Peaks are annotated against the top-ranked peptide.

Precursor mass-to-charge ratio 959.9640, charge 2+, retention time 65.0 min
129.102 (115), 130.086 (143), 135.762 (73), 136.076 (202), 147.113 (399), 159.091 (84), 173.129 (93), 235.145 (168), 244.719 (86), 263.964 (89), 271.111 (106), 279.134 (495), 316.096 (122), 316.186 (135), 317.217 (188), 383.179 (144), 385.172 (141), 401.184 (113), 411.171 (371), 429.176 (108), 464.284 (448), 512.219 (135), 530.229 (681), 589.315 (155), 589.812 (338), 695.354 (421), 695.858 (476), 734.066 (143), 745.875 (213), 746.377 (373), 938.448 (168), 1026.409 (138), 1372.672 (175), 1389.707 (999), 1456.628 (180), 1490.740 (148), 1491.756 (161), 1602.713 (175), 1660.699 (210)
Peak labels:
147.113 → y1
317.217 → y3
464.284 → y4
589.315 → y10^2+
1389.707 → y12
695.354 → y12^2+
1490.740 → y13
745.875 → y13^2+
316.096 → b3
429.176 → b4
530.229 → b5
1602.713 → b14
129.102 → y1-18
130.086 → y1-17
1372.672 → y12-17
411.171 → b4-18
512.219 → b5-18
401.184 → a4
316.186 → int TIT
695.858 → y12^2+ isotope
746.377 → y13^2+ isotope
1491.756 → y13 isotope
First choice: C(pyrocam)ATITPDEARVEEFGLK [0.40]
Neutral mass: 1917.913 Da

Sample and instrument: Proteins were subjected to digestion with trypsin. Peptides were fragmented with HCD and the spectra were recorded on Q Exactive.